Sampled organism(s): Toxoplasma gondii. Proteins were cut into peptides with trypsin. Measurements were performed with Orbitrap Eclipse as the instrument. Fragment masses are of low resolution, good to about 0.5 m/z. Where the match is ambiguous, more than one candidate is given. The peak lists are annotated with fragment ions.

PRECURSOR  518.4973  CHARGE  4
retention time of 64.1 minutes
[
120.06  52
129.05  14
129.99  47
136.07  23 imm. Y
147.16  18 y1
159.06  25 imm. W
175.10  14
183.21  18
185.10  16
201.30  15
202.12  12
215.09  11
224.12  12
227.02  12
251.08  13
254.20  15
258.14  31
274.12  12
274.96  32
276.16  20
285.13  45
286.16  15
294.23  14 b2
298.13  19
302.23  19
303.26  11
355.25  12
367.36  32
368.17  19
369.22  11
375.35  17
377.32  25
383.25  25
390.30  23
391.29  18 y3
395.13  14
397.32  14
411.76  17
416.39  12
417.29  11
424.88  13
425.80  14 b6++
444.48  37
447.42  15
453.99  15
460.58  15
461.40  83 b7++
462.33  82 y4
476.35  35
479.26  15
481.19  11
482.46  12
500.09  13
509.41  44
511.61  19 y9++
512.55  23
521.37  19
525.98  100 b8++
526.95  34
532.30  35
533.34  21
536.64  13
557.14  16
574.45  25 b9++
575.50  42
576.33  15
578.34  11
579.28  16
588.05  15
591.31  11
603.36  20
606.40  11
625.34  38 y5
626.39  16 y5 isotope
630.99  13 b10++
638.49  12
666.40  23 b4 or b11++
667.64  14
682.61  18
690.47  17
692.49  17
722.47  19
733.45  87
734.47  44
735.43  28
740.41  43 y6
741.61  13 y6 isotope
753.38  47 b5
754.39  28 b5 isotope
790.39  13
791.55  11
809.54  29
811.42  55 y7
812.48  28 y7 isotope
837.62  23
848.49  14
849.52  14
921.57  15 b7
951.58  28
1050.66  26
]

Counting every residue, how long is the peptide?
It has 17 residues.

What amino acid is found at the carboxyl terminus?
Lysine (K)

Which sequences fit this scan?
RHWWSPAEPLADYADEK
Assignment confidence: 99%
Other possibilities: n/a

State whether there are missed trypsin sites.
The missed-cleavage count is 1, with no cut after R1.